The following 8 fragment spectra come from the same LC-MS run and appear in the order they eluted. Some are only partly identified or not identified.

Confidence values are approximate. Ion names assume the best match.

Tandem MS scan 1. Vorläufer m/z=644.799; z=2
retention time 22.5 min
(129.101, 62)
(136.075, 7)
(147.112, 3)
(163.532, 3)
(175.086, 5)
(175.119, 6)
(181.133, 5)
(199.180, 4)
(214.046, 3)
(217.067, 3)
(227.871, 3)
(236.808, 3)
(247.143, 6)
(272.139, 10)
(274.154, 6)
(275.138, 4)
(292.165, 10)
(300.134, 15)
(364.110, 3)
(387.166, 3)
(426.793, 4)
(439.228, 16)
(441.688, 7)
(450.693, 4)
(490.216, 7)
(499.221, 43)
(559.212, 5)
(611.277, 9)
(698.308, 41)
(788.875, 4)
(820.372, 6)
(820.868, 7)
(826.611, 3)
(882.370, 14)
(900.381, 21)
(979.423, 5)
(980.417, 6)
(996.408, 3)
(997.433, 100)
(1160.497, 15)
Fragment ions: 136.075 -> imm. Y, 175.119 -> y1, 272.139 -> internal PW[+15.9949]-CO, 274.154 -> b2-H2O, 275.138 -> b2-NH3, 292.165 -> b2, 300.134 -> internal PW[+15.9949], 387.166 -> internal PW[+15.9949]S, 439.228 -> y3, 441.688 -> y7-H2O++, 450.693 -> y7++, 490.216 -> y8-H2O++, 499.221 -> y8++, 559.212 -> internal PW[+15.9949]SGD, 611.277 -> y5, 698.308 -> y6, 882.370 -> y7-H2O, 900.381 -> y7, 979.423 -> y8-H2O, 996.408 -> b8-NH3, 997.433 -> y8, 1160.497 -> y9
Plausible peptides:
  KYPW[+15.9949]SGDYTR, likely, 75%

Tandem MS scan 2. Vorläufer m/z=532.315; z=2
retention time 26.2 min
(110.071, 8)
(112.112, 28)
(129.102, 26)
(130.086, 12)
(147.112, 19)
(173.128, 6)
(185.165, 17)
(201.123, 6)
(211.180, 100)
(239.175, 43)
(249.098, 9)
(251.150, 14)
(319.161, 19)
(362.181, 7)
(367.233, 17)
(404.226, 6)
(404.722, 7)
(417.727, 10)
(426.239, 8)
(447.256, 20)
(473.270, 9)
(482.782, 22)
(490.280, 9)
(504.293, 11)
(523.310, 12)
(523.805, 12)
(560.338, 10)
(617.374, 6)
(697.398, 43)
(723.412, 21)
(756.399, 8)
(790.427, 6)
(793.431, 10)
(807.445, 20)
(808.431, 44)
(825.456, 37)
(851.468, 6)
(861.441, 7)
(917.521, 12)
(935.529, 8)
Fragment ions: 110.071 -> imm. H, 129.102 -> y1-H2O, 130.086 -> y1-NH3, 147.112 -> y1, 211.180 -> a2, 239.175 -> b2, 251.150 -> internal HL, 319.161 -> y3, 367.233 -> b3, 404.226 -> y7-H2O++, 404.722 -> y7-NH3++, 447.256 -> y4, 504.293 -> b4, 523.310 -> p-H2O++, 523.805 -> p-NH3++, 560.338 -> y5, 617.374 -> b5, 697.398 -> y6, 807.445 -> y7-H2O, 808.431 -> y7-NH3, 825.456 -> y7, 917.521 -> b8
Plausible peptides:
  [+26.0157]-VLQHLKGDK, possible, 60%

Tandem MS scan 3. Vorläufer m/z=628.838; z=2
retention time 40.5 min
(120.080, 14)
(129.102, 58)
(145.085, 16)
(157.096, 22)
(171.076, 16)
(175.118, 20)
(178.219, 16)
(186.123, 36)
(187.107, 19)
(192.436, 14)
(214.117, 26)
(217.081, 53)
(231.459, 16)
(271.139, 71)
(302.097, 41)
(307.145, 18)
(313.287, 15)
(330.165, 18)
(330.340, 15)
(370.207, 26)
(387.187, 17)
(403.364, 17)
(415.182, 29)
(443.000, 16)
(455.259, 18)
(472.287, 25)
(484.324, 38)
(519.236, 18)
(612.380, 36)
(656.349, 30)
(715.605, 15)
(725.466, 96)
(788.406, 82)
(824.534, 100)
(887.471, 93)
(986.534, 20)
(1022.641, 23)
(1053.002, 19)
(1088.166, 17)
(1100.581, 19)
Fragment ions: 129.102 -> a2, 157.096 -> b2, 175.118 -> y1, 271.139 -> b3, 370.207 -> b4, 455.259 -> y4-NH3, 472.287 -> y4, 656.349 -> y5-H2O, 788.406 -> y6, 887.471 -> y7, 986.534 -> y8, 1100.581 -> y9
Plausible peptides:
  GVNVVNW[+15.9949]PLSR, likely, 75%

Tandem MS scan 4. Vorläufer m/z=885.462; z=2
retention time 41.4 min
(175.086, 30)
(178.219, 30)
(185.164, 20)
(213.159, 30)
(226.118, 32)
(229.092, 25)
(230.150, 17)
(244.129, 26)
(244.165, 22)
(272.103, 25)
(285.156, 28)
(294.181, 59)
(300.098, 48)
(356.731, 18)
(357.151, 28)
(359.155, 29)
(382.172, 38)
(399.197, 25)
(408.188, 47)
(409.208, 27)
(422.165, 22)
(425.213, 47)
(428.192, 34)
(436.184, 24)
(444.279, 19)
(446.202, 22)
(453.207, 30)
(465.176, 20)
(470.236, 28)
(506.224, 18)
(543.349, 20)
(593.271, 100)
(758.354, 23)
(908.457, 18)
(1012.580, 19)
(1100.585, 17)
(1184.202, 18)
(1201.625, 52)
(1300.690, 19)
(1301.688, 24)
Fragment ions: 285.156 -> b3, 294.181 -> y2, 357.151 -> internal GNNA, 382.172 -> b4-NH3, 399.197 -> b4, 409.208 -> y3, 444.279 -> internal TTKL, 446.202 -> internal W[+15.9949]DK, 453.207 -> b5-NH3, 465.176 -> internal FW[+15.9949]D, 470.236 -> b5, 593.271 -> y4-H2O, 758.354 -> y5, 1012.580 -> b10, 1100.585 -> y8, 1201.625 -> y9, 1300.690 -> y10, 1301.688 -> y10 13C
Plausible peptides:
  LGNNAVTTKLFW[+15.9949]DKF, likely, 75%

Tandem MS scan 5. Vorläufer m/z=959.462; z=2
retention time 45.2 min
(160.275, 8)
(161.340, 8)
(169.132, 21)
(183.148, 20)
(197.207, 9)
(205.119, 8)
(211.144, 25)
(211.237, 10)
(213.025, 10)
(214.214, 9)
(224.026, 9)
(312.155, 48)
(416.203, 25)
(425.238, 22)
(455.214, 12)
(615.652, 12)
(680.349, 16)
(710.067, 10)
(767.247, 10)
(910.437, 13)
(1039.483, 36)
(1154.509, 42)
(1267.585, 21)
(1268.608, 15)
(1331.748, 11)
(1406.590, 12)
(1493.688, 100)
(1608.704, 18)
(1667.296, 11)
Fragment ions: 183.148 -> a2, 211.144 -> b2, 312.155 -> internal PVD, 416.203 -> y3-H2O, 425.238 -> b4, 455.214 -> internal DPEI, 680.349 -> y5, 910.437 -> y7, 1039.483 -> y8, 1154.509 -> y9, 1267.585 -> y10, 1493.688 -> y12, 1608.704 -> y13
Plausible peptides:
  LPVDPEIDETEVFW[+15.9949]GR, likely, 70%

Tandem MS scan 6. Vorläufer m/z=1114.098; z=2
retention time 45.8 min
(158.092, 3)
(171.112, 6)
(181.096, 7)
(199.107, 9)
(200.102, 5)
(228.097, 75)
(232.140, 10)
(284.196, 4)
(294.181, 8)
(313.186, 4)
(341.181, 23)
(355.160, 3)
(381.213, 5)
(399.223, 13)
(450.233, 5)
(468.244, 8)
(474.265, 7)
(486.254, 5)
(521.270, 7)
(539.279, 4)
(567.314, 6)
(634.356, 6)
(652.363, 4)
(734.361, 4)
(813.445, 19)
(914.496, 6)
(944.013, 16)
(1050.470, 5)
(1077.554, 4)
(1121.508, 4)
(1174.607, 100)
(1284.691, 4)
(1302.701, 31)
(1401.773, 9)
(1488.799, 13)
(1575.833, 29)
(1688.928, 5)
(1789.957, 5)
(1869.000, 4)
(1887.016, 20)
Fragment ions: 158.092 -> y1-NH3, 171.112 -> internal PT-CO, 181.096 -> internal PT-H2O, 199.107 -> internal PT, 200.102 -> a2, 228.097 -> b2, 232.140 -> y2, 313.186 -> a3, 341.181 -> b3, 399.223 -> internal PTIS, 474.265 -> y4, 486.254 -> internal PTISS, 521.270 -> b5-H2O, 539.279 -> b5, 567.314 -> b11-NH3++, 634.356 -> b6-H2O, 652.363 -> b6, 813.445 -> y7, 914.496 -> y8, 944.013 -> y17++, 1077.554 -> y9, 1174.607 -> y10, 1284.691 -> y11-H2O, 1302.701 -> y11, 1401.773 -> y12, 1488.799 -> y13, 1575.833 -> y14, 1688.928 -> y15, 1789.957 -> y16, 1869.000 -> y17-H2O, 1887.016 -> y17
Plausible peptides:
  [+26.0157]-SNIPTISSVKPYTPLELEGR, probable, 85%
Theoretical neutral mass: 2226.1896 Da; Intensity explained: 91%; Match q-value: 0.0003

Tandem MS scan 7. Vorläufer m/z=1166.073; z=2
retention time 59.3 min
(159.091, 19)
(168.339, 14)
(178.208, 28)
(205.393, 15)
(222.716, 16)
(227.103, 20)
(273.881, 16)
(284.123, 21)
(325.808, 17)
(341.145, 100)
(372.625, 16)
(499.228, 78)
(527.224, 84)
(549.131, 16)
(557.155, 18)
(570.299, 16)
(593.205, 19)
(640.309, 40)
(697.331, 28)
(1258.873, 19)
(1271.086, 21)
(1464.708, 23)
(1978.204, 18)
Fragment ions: 159.091 -> imm. W, 227.103 -> b2, 284.123 -> b3, 341.145 -> b4, 499.228 -> a5, 527.224 -> b5, 640.309 -> b6, 697.331 -> b7
Plausible peptides:
  [+26.0157]-AEGGWLGEVSTEVSGFKDLNLP, possible, 40%

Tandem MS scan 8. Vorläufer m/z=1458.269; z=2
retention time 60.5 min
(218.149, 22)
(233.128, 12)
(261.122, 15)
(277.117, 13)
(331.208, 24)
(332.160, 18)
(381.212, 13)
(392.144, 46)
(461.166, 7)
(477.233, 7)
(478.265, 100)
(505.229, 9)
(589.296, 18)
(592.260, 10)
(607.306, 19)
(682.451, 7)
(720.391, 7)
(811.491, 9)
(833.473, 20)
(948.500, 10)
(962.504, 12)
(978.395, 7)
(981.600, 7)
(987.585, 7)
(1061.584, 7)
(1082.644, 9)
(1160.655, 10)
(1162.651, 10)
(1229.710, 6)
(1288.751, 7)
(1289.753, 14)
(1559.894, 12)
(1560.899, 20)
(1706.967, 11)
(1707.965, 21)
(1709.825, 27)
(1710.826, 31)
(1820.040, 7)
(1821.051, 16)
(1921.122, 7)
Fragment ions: 218.149 -> y2, 233.128 -> internal PY-CO, 261.122 -> internal PY, 277.117 -> b2, 332.160 -> internal PYA, 381.212 -> y3, 392.144 -> b3, 477.233 -> a4, 478.265 -> y4, 505.229 -> b4, 589.296 -> y5-H2O, 592.260 -> b5, 607.306 -> y5, 720.391 -> y6, 833.473 -> y7, 948.500 -> y8, 978.395 -> b9-H2O, 1061.584 -> y9, 1160.655 -> y10, 1288.751 -> y11, 1289.753 -> y11 13C, 1559.894 -> y14, 1560.899 -> y14 13C, 1706.967 -> y15, 1707.965 -> y15 13C, 1820.040 -> y16, 1821.051 -> y16 13C
Plausible peptides:
  FEDLSTSSEVLFTGIKVIDLIEPYAK with an M+1 precursor, confident, 99%
Theoretical neutral mass: 2913.5263 Da; Intensity explained: 74%; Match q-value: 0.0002

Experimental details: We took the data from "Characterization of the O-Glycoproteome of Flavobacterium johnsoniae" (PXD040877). The biological material was derived from Flavobacterium johnsoniae UW101. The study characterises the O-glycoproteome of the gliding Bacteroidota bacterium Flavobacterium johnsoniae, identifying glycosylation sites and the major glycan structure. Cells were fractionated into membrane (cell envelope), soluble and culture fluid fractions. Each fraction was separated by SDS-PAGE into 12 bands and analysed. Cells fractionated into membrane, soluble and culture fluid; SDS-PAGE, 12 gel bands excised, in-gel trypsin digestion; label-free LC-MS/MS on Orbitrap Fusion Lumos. Sample conditions: strain: UW101; extract: SDS-PAGE gel bands, trypsin digest. Digested with trypsin. The spectra were recorded on Orbitrap Fusion Lumos.